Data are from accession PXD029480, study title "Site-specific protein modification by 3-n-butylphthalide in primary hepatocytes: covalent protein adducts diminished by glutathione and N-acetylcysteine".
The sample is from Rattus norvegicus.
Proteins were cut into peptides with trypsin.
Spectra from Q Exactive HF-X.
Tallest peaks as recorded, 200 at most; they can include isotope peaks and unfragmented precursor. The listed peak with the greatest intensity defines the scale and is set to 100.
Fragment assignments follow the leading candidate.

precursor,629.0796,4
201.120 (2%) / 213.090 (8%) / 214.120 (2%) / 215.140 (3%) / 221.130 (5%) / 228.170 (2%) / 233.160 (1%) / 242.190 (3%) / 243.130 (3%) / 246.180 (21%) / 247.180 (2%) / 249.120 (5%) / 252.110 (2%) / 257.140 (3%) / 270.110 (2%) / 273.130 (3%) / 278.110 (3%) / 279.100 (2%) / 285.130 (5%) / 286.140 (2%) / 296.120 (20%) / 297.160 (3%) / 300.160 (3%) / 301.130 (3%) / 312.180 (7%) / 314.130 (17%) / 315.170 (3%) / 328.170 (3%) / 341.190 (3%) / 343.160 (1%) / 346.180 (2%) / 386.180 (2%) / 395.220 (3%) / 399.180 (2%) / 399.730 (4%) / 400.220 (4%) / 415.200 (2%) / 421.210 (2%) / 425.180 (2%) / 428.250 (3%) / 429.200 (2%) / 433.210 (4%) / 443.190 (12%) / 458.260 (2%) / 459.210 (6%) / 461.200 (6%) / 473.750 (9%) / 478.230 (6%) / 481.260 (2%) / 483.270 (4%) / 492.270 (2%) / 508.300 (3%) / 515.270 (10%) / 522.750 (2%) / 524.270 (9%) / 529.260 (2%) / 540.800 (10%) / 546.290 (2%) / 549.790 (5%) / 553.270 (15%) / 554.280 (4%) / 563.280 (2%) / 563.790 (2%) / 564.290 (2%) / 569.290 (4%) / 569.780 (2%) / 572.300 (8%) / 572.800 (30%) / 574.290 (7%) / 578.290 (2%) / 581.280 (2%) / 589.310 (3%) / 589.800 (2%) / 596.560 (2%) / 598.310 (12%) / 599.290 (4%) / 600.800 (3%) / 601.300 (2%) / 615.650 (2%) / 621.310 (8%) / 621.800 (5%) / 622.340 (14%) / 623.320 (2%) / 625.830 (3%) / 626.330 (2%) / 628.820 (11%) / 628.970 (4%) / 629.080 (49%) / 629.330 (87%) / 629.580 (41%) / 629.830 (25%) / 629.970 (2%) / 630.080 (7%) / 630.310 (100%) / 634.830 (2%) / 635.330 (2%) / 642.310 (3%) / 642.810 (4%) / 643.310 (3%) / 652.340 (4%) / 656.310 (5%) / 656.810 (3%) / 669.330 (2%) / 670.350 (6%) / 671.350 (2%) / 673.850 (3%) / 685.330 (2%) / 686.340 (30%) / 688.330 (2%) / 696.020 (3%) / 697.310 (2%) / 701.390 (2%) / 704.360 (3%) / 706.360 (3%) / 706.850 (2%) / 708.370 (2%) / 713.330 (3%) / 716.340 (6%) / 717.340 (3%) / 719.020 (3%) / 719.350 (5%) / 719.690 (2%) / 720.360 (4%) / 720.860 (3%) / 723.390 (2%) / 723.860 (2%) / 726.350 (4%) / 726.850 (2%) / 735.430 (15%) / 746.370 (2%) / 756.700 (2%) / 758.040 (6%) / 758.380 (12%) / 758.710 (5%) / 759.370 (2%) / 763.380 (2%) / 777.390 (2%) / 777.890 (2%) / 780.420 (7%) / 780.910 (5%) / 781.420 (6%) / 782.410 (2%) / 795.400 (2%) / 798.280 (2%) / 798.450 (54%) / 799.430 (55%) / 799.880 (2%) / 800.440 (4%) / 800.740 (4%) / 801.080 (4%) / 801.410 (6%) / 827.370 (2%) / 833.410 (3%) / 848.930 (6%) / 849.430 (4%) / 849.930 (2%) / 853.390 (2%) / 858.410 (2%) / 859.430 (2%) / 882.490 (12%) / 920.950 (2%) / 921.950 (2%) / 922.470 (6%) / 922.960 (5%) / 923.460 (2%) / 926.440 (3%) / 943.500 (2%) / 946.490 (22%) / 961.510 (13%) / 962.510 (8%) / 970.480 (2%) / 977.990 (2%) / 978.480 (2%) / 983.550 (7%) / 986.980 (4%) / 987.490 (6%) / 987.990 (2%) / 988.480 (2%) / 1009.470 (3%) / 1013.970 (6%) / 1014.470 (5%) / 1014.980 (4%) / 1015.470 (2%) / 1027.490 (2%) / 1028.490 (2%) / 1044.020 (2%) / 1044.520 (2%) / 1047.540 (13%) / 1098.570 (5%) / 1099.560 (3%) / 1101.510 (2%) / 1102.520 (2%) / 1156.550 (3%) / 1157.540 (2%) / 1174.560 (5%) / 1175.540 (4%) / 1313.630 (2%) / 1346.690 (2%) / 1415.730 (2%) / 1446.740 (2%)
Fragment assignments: {"228.170": "y2-H2O", "242.190": "b2", "246.180": "y2", "386.180": "int(TFH)", "399.180": "int(FHN)", "399.730": "y7 2+", "400.220": "b7-H2O 2+", "428.250": "b4", "429.200": "int(GEIE)", "458.260": "y4", "481.260": "y8 2+", "549.790": "y9 2+", "553.270": "int(PSRPD)", "623.320": "y10 2+", "625.830": "b11-H2O 2+", "626.330": "b11-H2O 2+ isotope", "629.080": "parent 4+", "629.330": "parent 4+ isotope", "629.580": "parent 4+ 2nd isotope", "629.830": "parent 4+ 3rd isotope", "634.830": "b11 2+", "635.330": "b11 2+ isotope", "652.340": "int(PSRPDV)", "673.850": "y11 2+", "696.020": "y17 3+", "701.390": "y6", "708.370": "b12 2+", "723.390": "y12 2+", "756.700": "b19 3+", "758.040": "y19 3+", "758.380": "y19 3+ isotope", "758.710": "y19 3+ 2nd isotope", "798.450": "y7", "799.430": "b7-H2O", "800.440": "b7-H2O isotope", "800.740": "y20 3+", "801.080": "y20 3+ isotope", "801.410": "y20 3+ 2nd isotope", "848.930": "y14 2+", "849.430": "y14 2+ isotope", "849.930": "y14 2+ 2nd isotope", "922.470": "y15 2+", "943.500": "y8-H2O", "961.510": "y8", "962.510": "y8 isotope", "977.990": "y16-H2O 2+", "986.980": "y16 2+", "987.490": "y16 2+ isotope", "987.990": "y16 2+ 2nd isotope", "1098.570": "y9", "1346.690": "y11", "1415.730": "b12"}
Proposed sequence: IKGEIEFHNVTFHYPSRPDVK
Chance of being right: 99%
Chemical formula: C116H173N31O32
Calculated mass: 2512.2863 Da
Error: +1.2 ppm
Cleavages seen: 15 of 20
Order not shown by the fragments: G3-E4, H8-N9, S16-R17, P18-D19, V20-K21